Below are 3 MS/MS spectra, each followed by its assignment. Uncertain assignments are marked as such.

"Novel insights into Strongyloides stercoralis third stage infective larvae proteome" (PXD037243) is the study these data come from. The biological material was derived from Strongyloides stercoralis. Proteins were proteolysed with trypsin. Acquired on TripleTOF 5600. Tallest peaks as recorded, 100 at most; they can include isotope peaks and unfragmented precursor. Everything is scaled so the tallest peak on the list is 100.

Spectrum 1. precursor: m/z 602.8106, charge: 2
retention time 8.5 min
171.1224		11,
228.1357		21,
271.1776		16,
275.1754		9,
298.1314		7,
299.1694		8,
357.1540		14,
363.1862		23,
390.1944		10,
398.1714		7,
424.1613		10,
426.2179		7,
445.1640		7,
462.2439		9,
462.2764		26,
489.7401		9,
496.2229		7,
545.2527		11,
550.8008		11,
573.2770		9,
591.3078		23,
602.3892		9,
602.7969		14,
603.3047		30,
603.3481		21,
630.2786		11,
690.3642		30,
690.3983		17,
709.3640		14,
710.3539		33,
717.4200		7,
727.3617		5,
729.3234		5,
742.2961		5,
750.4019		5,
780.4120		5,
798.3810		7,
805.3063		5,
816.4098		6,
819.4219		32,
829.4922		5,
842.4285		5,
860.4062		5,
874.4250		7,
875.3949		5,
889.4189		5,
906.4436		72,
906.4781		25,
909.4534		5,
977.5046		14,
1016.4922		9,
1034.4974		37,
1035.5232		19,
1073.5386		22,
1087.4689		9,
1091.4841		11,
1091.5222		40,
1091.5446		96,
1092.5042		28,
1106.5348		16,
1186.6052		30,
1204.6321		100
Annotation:
363.1862  y3 +SEK
591.3078  y5 +EV
690.3642  y6 +V
819.4219  y7 +E
906.4436  y8 +S
1034.4974  y10 +GA
1091.5222  y11 +G
228.1357  b3 +IGG
299.1694  b4 +A
842.4285  b9
573.2770  y5-18
889.4189  y8-17
1016.4922  y10-18
271.1776  a4
Top candidate: IGGASEVEVSEK
Assignment confidence: very strong, 99%
Lower-ranked matches: nothing close
Share of listed intensity explained: 31%

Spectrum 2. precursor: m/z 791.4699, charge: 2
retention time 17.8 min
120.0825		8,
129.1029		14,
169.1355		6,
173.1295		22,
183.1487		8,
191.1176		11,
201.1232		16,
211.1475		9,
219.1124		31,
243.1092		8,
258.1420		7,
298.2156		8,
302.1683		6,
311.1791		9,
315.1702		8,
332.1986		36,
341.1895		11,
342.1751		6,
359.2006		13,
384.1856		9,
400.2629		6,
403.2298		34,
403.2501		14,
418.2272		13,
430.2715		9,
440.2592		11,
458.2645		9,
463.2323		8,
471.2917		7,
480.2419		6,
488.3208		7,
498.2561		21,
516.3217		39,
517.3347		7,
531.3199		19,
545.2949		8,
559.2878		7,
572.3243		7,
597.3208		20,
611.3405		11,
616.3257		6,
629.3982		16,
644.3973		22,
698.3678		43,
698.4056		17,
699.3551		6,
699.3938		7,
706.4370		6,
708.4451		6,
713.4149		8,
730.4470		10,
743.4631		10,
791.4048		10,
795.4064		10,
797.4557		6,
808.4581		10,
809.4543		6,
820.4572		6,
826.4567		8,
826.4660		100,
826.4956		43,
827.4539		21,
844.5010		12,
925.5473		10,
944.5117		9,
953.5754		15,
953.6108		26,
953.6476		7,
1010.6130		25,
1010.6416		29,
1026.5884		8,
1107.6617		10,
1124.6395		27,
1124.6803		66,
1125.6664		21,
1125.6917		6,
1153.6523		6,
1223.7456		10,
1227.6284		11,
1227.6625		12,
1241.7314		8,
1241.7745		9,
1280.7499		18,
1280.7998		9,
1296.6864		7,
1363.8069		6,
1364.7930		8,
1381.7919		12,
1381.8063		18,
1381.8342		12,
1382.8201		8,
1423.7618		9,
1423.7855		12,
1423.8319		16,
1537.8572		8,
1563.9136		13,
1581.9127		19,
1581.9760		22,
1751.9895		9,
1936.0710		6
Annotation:
418.2272  y4
531.3199  y5 +L
644.3973  y6 +I
743.4631  y7 +V
953.6108  y9 +PL
1010.6130  y10 +G
1124.6803  y11 +N
1223.7456  y12 +V
1280.7499  y13 +G
1381.8063  y14 +T
201.1232  b2 +TV
302.1683  b3 +T
458.2645  b5 +GV
129.1029  y1-18
1107.6617  y11-17
1363.8069  y14-18
1364.7930  y14-17
173.1295  a2
1581.9127  prec
1125.6917  y11 isotope
1382.8201  y14 isotope
Top candidate: TVTGVNGPLVILGDVK
Assignment confidence: very strong, 99%
Lower-ranked matches: nothing close
Share of listed intensity explained: 25%

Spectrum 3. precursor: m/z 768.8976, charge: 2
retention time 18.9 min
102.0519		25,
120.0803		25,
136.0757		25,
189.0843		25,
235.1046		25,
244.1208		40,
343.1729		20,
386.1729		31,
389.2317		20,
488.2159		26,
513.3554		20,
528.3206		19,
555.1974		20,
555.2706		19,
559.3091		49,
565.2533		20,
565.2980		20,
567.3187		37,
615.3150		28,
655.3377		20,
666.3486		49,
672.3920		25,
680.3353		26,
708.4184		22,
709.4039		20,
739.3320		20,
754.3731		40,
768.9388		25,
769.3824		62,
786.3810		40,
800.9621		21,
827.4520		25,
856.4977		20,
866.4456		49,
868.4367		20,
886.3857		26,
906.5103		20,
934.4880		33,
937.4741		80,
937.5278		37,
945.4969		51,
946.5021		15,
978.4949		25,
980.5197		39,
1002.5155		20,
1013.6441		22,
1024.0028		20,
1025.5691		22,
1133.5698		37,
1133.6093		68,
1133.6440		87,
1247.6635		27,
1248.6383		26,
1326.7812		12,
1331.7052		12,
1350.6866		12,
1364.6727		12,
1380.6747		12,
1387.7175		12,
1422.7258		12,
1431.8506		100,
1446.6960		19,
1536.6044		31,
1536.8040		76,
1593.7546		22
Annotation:
666.3486  y5
866.4456  y7 +SI
937.4741  y8 +A
1133.6093  y10 +PV
567.3187  y10^2
1247.6635  y11 +N
189.0843  b2 +TS
615.3150  y11-18^2
386.1729  b4-18
120.0803  immonium F
Top candidate: TSTNPVASIFAWSR
Assignment confidence: moderate, 80%
Lower-ranked matches: nothing close